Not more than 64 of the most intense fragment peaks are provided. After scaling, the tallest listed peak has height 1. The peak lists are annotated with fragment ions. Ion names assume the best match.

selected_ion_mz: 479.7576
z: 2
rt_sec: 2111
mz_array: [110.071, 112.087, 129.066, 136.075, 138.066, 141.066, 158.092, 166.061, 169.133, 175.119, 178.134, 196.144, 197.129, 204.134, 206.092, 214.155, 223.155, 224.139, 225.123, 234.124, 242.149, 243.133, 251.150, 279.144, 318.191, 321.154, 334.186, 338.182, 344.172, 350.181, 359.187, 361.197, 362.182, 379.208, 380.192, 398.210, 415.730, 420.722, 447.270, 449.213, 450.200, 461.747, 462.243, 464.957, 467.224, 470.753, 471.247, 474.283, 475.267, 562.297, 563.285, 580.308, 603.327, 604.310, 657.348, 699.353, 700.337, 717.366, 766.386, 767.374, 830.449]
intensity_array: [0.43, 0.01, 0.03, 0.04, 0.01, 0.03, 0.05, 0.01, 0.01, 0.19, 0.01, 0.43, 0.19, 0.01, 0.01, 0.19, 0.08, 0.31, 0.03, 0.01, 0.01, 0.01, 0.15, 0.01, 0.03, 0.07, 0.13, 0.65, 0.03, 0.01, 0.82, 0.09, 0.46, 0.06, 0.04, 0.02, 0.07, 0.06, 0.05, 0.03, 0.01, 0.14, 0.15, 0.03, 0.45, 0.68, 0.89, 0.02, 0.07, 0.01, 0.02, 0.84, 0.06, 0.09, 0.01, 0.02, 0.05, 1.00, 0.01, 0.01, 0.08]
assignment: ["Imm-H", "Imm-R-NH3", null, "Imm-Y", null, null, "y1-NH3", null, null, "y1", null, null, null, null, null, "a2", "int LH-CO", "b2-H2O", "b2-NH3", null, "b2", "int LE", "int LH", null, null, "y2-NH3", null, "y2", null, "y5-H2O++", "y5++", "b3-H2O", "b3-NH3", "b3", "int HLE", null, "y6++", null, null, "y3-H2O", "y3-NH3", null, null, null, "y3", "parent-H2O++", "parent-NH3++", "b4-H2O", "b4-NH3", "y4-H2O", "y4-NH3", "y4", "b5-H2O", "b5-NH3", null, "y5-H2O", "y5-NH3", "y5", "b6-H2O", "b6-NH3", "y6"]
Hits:
1) QLHLEYR (99%)
Modified residues: none | Formula: C43H67N13O12 | Backbone bonds with an ion: 6 of 6 | Neutral mass: 957.501 Da | Order not shown by the fragments: none

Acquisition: The sample under study is from Homo sapiens. Fragmentation | HCD.